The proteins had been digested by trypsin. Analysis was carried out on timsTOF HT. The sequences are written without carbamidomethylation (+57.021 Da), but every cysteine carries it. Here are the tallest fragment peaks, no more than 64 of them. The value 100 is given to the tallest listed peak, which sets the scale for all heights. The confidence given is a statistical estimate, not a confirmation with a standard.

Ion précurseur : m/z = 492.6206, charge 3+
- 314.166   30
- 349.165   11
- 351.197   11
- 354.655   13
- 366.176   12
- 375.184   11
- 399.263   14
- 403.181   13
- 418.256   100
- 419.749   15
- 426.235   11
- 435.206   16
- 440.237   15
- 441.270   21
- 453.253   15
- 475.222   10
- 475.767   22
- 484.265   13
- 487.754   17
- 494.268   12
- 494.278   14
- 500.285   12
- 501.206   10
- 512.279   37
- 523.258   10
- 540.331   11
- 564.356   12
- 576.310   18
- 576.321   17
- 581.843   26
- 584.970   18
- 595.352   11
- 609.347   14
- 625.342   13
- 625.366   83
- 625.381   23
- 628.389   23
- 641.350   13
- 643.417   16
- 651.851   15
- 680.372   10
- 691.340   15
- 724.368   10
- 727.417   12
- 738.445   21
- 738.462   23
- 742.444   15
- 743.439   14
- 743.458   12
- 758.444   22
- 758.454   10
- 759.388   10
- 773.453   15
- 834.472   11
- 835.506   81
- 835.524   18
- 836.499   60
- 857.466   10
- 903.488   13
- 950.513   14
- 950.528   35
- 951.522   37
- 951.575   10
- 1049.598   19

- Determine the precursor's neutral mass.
  Result 1474.840 Da; calc: (m/z − 1.00728) × 3.

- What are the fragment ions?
  314.166 b3
366.176 internal-LDH
418.256 y7++
441.270 internal-IIVD
475.767 y8++
494.268 y4-H2O
512.279 y4
576.310 internal-PLLDH
581.843 y10++
625.366 y5
641.350 b6
738.445 y6
835.506 y7
950.528 y8
1049.598 y9

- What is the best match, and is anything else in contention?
  EAIIVDPLLDHLK [almost certain]

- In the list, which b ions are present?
  b3 and b6.

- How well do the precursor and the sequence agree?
  m/z calculated: 492.6205. Resulting error: +0.3 ppm.

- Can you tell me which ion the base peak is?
  The peak at m/z 418.256 is the ion y7++, which here means the last 7 residues (PLLDHLK), charge 2+.